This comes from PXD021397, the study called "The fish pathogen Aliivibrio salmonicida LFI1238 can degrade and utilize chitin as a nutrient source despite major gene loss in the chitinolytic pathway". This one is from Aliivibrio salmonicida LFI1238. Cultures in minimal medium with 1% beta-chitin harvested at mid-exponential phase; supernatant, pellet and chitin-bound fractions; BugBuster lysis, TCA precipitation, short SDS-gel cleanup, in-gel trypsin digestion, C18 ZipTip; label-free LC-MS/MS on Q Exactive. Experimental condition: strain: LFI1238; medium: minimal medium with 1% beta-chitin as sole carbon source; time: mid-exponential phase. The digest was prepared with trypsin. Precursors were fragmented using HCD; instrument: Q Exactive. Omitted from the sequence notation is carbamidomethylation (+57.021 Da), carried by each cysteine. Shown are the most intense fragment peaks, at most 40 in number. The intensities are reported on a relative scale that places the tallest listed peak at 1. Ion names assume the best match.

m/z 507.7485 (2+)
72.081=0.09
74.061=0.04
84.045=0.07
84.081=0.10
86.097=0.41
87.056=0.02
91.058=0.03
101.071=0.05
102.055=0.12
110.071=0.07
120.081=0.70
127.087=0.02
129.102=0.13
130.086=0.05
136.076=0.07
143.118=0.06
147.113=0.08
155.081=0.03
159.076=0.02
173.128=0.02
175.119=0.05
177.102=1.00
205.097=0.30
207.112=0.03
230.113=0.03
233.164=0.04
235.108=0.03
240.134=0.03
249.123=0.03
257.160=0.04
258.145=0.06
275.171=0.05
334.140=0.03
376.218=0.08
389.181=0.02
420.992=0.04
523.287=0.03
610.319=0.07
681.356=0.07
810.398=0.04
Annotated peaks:
m/z 147.113: y1 +K
m/z 275.171: y2 +Q
m/z 376.218: y3 +T
m/z 523.287: y4 +F
m/z 610.319: y5 +S
m/z 681.356: y6 +A
m/z 810.398: y7 +E
m/z 205.097: b2 +GF
m/z 334.140: b3 +E
m/z 129.102: y1-H2O
m/z 130.086: y1-NH3
m/z 257.160: y2-H2O
m/z 258.145: y2-NH3
m/z 177.102: a2
m/z 159.076: internal-AS
m/z 207.112: internal-SF-CO
m/z 230.113: internal-TQ
m/z 235.108: internal-SF
m/z 249.123: internal-FT
m/z 74.061: T immonium
m/z 84.045: E-H2O immonium
m/z 84.081: K-NH3 immonium
m/z 101.071: Q immonium
m/z 102.055: E immonium
m/z 120.081: F immonium
Candidate peptides:
  GFEASFTQK (confidence 99%)
Modifications: none
Precursor mass error: +0.6 ppm
Bonds covered: 7 of 8
From protein: Outer-membrane lipoprotein carrier protein (lolA, B6ENN3)
Organism: Aliivibrio salmonicida
Order not fixed by the main ion series: G1-F2